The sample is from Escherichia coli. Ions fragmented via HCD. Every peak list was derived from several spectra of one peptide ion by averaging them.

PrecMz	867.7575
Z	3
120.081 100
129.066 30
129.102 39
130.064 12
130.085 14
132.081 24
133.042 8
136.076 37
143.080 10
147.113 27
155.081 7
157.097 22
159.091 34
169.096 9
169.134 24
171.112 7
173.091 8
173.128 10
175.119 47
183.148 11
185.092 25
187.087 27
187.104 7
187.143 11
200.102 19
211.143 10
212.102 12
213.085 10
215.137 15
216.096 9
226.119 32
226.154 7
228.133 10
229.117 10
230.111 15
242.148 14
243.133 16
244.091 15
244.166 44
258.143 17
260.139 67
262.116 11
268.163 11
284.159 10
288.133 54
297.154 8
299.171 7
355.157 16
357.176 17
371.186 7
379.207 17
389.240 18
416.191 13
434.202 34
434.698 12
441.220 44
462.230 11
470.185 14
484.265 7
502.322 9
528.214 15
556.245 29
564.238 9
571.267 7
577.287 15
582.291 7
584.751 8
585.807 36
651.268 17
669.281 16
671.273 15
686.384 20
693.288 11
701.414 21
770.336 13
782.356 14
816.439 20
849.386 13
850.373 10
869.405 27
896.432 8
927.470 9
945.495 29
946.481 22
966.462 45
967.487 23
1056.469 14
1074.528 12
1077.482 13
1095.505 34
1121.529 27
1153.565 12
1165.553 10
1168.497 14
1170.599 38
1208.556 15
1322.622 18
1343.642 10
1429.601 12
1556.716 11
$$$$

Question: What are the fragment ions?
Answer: 175.119 y1, 441.220 y3, 556.245 y4, 671.273 y5, 770.336 y6, 434.202 y7++, 966.462 y8, 1095.505 y9, 1322.622 y11, 1556.716 y13, 288.133 b2, 416.191 b3, 849.386 y7-H2O, 850.373 y7-NH3, 1077.482 y9-H2O, 260.139 a2, 357.176 NLE internal, 462.230 SFNL internal, 564.238 PVDDH internal, 693.288 PVDDHE internal, 120.081 immonium F, 159.091 immonium W, 434.698 y7++ isotope

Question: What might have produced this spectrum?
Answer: TWQTSLSLQSFNLEVPVDDHER [99%]